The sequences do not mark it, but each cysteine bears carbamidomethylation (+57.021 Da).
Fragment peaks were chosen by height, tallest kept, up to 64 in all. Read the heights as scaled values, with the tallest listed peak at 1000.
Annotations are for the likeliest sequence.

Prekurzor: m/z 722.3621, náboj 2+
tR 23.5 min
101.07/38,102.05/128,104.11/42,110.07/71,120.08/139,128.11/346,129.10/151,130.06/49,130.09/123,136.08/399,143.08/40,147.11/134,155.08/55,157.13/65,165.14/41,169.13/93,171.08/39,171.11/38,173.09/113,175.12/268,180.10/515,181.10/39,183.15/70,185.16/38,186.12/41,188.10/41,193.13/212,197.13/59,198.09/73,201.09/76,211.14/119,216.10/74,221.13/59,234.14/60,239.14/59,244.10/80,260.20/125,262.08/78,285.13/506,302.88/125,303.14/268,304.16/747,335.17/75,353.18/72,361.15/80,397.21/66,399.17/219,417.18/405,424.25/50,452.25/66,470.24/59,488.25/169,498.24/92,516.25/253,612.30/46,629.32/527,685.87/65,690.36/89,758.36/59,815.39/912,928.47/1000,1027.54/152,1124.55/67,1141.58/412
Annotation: 175.12 [y(1)], 304.16 [y(2)], 758.36 [y(6)], 928.47 [y(8)], 1027.54 [y(9)], 1141.58 [y(10)], 303.14 [b(2)], 417.18 [b(3)], 516.25 [b(4)], 815.39 [b(7)], 1124.55 [y(10)-NH3], 239.14 [b(2)-CH4SO], 285.13 [b(2)-H2O], 353.18 [b(3)-CH4SO], 399.17 [b(3)-H2O], 452.25 [b(4)-CH4SO], 498.24 [b(4)-H2O], 612.30 [b(5)-NH3], 128.11 [a(1)], 488.25 [a(4)], 690.36 [parent-CH4SO^2], 171.11 [internal IG], 183.15 [internal PI-CO], 211.14 [internal PI], 262.08 [internal M[Oxidation]N], 361.15 [internal M[Oxidation]NV], 397.21 [internal IGEP], 102.05 [imm. E]
Top candidate: [Acetyl]-IM[Oxidation]NVIGEPIDER, favoured, 80%

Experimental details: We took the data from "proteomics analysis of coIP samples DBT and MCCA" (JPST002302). Biological source: Mus musculus. Protein digestion was performed with trypsin. The instrument was Q Exactive, and the fragmentation method was HCD.